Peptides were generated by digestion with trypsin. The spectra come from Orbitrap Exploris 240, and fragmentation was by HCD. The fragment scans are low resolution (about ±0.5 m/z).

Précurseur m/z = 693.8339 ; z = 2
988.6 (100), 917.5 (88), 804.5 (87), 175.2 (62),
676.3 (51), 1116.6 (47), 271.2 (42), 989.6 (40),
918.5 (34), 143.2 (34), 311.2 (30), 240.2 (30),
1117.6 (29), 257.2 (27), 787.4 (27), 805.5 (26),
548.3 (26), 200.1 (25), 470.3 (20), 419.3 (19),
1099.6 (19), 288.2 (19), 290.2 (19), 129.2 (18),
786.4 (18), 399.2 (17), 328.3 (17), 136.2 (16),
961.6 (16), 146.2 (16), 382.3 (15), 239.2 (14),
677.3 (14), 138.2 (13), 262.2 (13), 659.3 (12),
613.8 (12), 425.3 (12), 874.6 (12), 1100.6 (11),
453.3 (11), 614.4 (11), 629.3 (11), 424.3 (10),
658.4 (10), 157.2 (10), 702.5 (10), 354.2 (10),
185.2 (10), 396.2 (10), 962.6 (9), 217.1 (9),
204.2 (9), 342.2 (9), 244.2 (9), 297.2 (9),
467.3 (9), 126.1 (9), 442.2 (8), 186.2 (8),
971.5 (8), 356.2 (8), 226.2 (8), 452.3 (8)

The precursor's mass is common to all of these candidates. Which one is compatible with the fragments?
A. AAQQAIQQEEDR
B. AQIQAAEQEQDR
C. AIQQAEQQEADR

A, which is AAQQAIQQEEDR. The b and y ions that match come to 14 for A, 5 for B and 4 for C.

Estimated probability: 0.99
Marked peaks: [(143.2, "b2"), (157.2, "y1-H2O"), (175.2, "y1"), (271.2, "b3"), (290.2, "y2"), (382.3, "b4-NH3"), (399.2, "b4"), (419.3, "y3"), (452.3, "b5-H2O"), (453.3, "b5-NH3"), (470.3, "b5"), (548.3, "y4"), (658.4, "y5-H2O or y11²⁺"), (659.3, "y5-NH3"), (676.3, "y5"), (677.3, "y5 M+1"), (786.4, "y6-H2O"), (787.4, "y6-NH3"), (804.5, "y6"), (805.5, "y6 M+1"), (917.5, "y7"), (918.5, "y7 M+1"), (971.5, "y8-NH3"), (988.6, "y8"), (989.6, "y8 M+1"), (1099.6, "y9-NH3"), (1100.6, "y9-NH3 M+1"), (1116.6, "y9"), (1117.6, "y9 M+1")]